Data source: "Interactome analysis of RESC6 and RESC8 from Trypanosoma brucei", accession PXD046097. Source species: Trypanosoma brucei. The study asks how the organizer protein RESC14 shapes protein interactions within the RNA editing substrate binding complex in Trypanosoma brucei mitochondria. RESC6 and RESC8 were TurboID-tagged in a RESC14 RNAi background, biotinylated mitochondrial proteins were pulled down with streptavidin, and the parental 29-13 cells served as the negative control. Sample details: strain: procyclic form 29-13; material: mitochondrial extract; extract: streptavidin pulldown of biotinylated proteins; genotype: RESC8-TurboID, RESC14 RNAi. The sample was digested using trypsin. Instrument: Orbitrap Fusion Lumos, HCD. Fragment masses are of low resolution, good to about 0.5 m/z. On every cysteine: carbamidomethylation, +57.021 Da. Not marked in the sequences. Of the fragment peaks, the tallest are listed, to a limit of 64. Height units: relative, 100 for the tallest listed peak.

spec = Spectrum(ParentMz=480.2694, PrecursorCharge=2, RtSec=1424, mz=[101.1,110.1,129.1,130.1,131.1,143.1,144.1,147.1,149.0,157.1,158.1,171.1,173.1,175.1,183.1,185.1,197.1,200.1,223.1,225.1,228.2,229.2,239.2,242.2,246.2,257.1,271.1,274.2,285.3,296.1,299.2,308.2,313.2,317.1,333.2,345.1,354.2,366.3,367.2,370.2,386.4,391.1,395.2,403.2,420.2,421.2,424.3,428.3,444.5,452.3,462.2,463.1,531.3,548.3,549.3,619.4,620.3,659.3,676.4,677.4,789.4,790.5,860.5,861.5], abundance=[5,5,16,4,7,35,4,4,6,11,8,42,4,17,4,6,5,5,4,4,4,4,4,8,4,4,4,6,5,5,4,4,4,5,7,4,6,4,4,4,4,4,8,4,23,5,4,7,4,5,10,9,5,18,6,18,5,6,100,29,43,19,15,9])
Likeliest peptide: VALGAQSSAR (prob. 99%)
Mods: none
Chemical formula: C39H70N14O14
Calculated monoisotopic mass: 958.5196 Da
Precursor error: +4.8 ppm
Cleavages seen: 9 of 9
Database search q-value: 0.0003
Protein's organism: Trypanosoma brucei
Interpreted peaks:
- a2, 143.1
- y1-H2O, 157.1
- b2, 171.1
- y1, 175.1
- y2-H2O, 228.2
- y2-NH3, 229.2
- y2, 246.2
- a4, 313.2
- y3, 333.2
- y4-NH3, 403.2
- y4, 420.2
- y4 13C, 421.2
- y5-NH3, 531.3
- y5, 548.3
- y5 13C, 549.3
- y6, 619.4
- y6 13C, 620.3
- y7-NH3, 659.3
- y7, 676.4
- y7 13C, 677.4
- y8, 789.4
- y8 13C, 790.5
- y9, 860.5
- y9 13C, 861.5